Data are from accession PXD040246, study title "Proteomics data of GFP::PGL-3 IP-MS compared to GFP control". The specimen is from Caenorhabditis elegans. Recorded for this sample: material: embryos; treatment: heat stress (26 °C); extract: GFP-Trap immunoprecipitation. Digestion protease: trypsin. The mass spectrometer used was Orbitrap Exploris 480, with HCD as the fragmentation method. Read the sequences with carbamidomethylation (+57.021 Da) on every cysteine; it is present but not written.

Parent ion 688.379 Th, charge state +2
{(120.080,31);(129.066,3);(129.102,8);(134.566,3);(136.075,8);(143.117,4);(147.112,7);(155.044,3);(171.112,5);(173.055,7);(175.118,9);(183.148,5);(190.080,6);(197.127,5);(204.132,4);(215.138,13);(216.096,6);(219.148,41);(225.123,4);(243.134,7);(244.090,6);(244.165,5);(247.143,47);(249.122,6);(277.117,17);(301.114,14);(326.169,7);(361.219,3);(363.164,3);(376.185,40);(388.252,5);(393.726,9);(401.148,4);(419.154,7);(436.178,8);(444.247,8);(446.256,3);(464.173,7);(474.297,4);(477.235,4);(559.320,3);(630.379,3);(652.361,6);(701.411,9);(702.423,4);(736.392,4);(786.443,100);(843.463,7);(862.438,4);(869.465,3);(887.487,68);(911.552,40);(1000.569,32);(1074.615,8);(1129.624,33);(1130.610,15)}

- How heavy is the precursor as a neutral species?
  1374.743 Da, which is the difference m/z − 1.00728 multiplied by 2.

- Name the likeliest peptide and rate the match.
  VFEITPSQLSVR (confident)

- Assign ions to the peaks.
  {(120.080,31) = immonium F;(129.066,3) = ?;(129.102,8) = ?;(134.566,3) = ?;(136.075,8) = ?;(143.117,4) = ?;(147.112,7) = ?;(155.044,3) = ?;(171.112,5) = ?;(173.055,7) = ?;(175.118,9) = y1;(183.148,5) = ?;(190.080,6) = ?;(197.127,5) = IT-H2O internal;(204.132,4) = ?;(215.138,13) = IT internal;(216.096,6) = SQ internal;(219.148,41) = a2;(225.123,4) = EI-H2O internal;(243.134,7) = EI internal;(244.090,6) = ?;(244.165,5) = ?;(247.143,47) = b2;(249.122,6) = FE-CO internal;(277.117,17) = FE internal;(301.114,14) = ?;(326.169,7) = ?;(361.219,3) = y3;(363.164,3) = ?;(376.185,40) = b3;(388.252,5) = ?;(393.726,9) = y7 2+;(401.148,4) = ?;(419.154,7) = ?;(436.178,8) = ?;(444.247,8) = y8 2+;(446.256,3) = ?;(464.173,7) = ?;(474.297,4) = y4;(477.235,4) = ?;(559.320,3) = ?;(630.379,3) = ?;(652.361,6) = ?;(701.411,9) = ?;(702.423,4) = ?;(736.392,4) = ?;(786.443,100) = y7;(843.463,7) = ?;(862.438,4) = ?;(869.465,3) = y8-H2O;(887.487,68) = y8;(911.552,40) = ?;(1000.569,32) = y9;(1074.615,8) = ?;(1129.624,33) = y10;(1130.610,15) = ?}

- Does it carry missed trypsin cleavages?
  There are none.

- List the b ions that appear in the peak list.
  b2 and b3.

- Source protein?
  Tyrosine-protein kinase receptor cam-1 (cam-1, G5EGK5), residues 582 to 593.